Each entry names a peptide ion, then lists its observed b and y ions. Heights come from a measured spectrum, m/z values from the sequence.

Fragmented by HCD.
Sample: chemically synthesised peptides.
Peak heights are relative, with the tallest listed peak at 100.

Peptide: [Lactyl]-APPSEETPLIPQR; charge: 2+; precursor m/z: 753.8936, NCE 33
<pre>
(1266.669 33) <y11>;
(1169.616 11) <y10>;
(1082.584 7) <y9>;
(953.541 11) <y8>;
(824.499 15) <y7>;
(723.451 34) <y6>;
(682.364 100) <y12^2>;
(633.838 7) <y11^2>;
(626.398 2) <y5>;
(513.314 3) <y4>;
(400.230 58) <y3>;
(241.118 6) <b2>;
(175.119 16) <y1>;
(144.066 1) <b1>
</pre>

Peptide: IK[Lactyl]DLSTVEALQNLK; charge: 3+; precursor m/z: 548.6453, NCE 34
<pre>
(815.462 100) <y7>;
(730.398 20) <b6>;
(686.420 80) <y6>;
(629.350 11) <b5>;
(615.382 76) <y5>;
(542.318 47) <b4>;
(502.298 55) <y4>;
(429.234 78) <b3>;
(374.240 44) <y3>;
(314.207 42) <b2>;
(308.195 14) <y5^2>;
(260.197 15) <y2>;
(147.113 42) <y1>
</pre>

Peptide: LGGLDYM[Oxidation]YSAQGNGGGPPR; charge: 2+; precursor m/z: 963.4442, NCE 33
<pre>
(1470.643 15) <y14>;
(1160.544 78) <y12>;
(997.481 100) <y11>;
(910.449 60) <y10>;
(839.412 41) <y9>;
(711.353 64) <y8>;
(654.332 9) <y7>;
(619.309 9) <b6>;
(540.289 23) <y6>;
(456.245 15) <b5>;
(426.246 16) <y4>;
(369.224 25) <y3>;
(272.172 17) <y2>;
(228.134 38) <b3>;
(175.119 60) <y1>;
(171.113 18) <b2>
</pre>

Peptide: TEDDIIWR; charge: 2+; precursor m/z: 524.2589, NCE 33
<pre>
(946.463 14) <y7>;
(817.420 100) <y6>;
(702.393 30) <y5>;
(587.366 37) <y4>;
(474.282 32) <y3>;
(461.151 6) <b4>;
(361.198 21) <y2>;
(346.124 5) <b3>;
(231.098 29) <b2>;
(175.119 32) <y1>
</pre>

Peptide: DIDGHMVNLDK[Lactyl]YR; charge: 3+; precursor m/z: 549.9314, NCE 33
<pre>
(1110.561 51) <y8>;
(979.521 59) <y7>;
(882.377 27) <b8>;
(880.452 67) <y6>;
(768.334 23) <b7>;
(766.409 37) <y5>;
(710.338 36) <y11^2>;
(669.266 28) <b6>;
(653.325 100) <y4>;
(652.824 6) <y10^2>;
(624.314 18) <y9^2>;
(538.298 73) <y3>;
(538.226 19) <b5>;
(338.182 34) <y2>;
(229.118 35) <b2>;
(175.119 88) <y1>
</pre>

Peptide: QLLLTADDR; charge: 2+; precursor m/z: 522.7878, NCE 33
<pre>
(916.510 11) <y8>;
(803.426 99) <y7>;
(690.342 79) <y6>;
(577.258 100) <y5>;
(476.210 24) <y4>;
(405.173 9) <y3>;
(355.234 21) <b3>;
(290.146 68) <y2>;
(242.150 28) <b2>;
(175.119 43) <y1>
</pre>

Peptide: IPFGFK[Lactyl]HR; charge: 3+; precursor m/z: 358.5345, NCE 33
<pre>
(863.452 56) <y6>;
(716.384 100) <y5>;
(659.362 22) <y4>;
(512.294 37) <y3>;
(432.230 15) <y6^2>;
(358.696 22) <y5^2>;
(358.213 5) <b3>;
(330.185 12) <y4^2>;
(312.178 34) <y2>;
(256.651 6) <y3^2>;
(211.144 3) <b2>;
(175.119 55) <y1>;
(156.593 4) <y2^2>
</pre>

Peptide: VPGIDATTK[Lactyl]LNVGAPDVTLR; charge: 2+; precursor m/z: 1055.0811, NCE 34
<pre>
(1913.034 11) <y18>;
(1742.928 34) <y16>;
(1627.901 26) <y15>;
(1556.864 41) <y14>;
(1455.817 48) <y13>;
(1354.769 51) <y12>;
(1154.653 83) <y11>;
(1041.569 93) <y10>;
(1005.547 8) <y19^2>;
(928.510 19) <y17^2>;
(927.526 40) <y9>;
(828.457 100) <y8>;
(771.436 22) <y7>;
(700.399 54) <y6>;
(654.346 5) <b7>;
(603.346 5) <y5>;
(553.298 9) <b6>;
(488.319 63) <y4>;
(482.261 20) <b5>;
(389.251 16) <y3>;
(367.234 9) <b4>;
(288.203 9) <y2>;
(254.150 37) <b3>;
(197.128 20) <b2>;
(175.119 38) <y1>
</pre>

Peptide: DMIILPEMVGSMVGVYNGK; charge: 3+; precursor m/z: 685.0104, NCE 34
<pre>
(1467.697 6) <y14>;
(1370.644 6) <y13>;
(1241.602 12) <y12>;
(1110.561 16) <y11>;
(1011.493 51) <y10>;
(954.471 12) <y9>;
(943.463 4) <b8>;
(867.439 13) <y8>;
(812.422 3) <b7>;
(736.399 55) <y7>;
(734.352 7) <y14^2>;
(637.330 95) <y6>;
(621.305 2) <y12^2>;
(586.327 17) <b5>;
(580.309 14) <y5>;
(481.241 51) <y4>;
(473.243 50) <b4>;
(360.159 89) <b3>;
(318.177 37) <y3>;
(247.075 100) <b2>;
(204.134 19) <y2>;
(147.113 4) <y1>
</pre>

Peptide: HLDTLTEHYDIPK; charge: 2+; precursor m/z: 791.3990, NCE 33
<pre>
(1444.732 9) <y12>;
(1338.632 28) <b11>;
(1331.648 36) <y11>;
(1225.548 50) <b10>;
(1216.621 15) <y10>;
(947.458 14) <b8>;
(901.441 7) <y7>;
(810.399 19) <b7>;
(772.399 8) <y6>;
(669.820 9) <b11^2>;
(613.278 100) <b10^2>;
(580.309 12) <b5>;
(474.233 22) <b8^2>;
(472.277 5) <y4>;
(467.225 13) <b4>;
(366.177 14) <b3>;
(357.250 12) <y3>;
(341.182 5) <b6^2>;
(251.150 78) <b2>;
(244.166 96) <y2>;
(147.113 41) <y1>
</pre>

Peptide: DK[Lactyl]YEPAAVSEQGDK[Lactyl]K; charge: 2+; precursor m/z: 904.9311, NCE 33
<pre>
(1493.712 9) <y13>;
(1330.649 12) <y12>;
(1201.606 91) <y11>;
(1104.553 8) <y10>;
(1033.516 16) <y9>;
(962.479 17) <y8>;
(946.452 2) <b8>;
(863.411 39) <y7>;
(847.383 4) <b7>;
(776.378 8) <y6>;
(647.336 10) <y5>;
(608.256 7) <b4>;
(601.307 5) <y11^2>;
(519.277 10) <y4>;
(479.214 46) <b3>;
(462.256 3) <y3>;
(347.229 22) <y2>;
(316.150 100) <b2>;
(147.113 4) <y1>
</pre>

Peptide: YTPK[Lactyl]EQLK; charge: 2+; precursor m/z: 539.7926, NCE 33
<pre>
(915.515 3) <y7>;
(814.467 100) <y6>;
(717.414 16) <y5>;
(517.298 12) <y4>;
(458.261 4) <y7^2>;
(407.737 97) <y6^2>;
(388.255 4) <y3>;
(359.211 1) <y5^2>;
(265.118 16) <b2>;
(260.197 3) <y2>;
(147.113 9) <y1>
</pre>

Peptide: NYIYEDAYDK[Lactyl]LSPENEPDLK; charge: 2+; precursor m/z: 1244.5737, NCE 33
<pre>
(1456.717 16) <y12>;
(1341.690 11) <y11>;
(1141.573 14) <y10>;
(1028.490 63) <y9>;
(941.457 100) <y8>;
(715.362 18) <y6>;
(472.277 87) <y4>;
(391.198 89) <b3>;
(278.114 88) <b2>;
(260.197 32) <y2>;
(147.113 8) <y1>
</pre>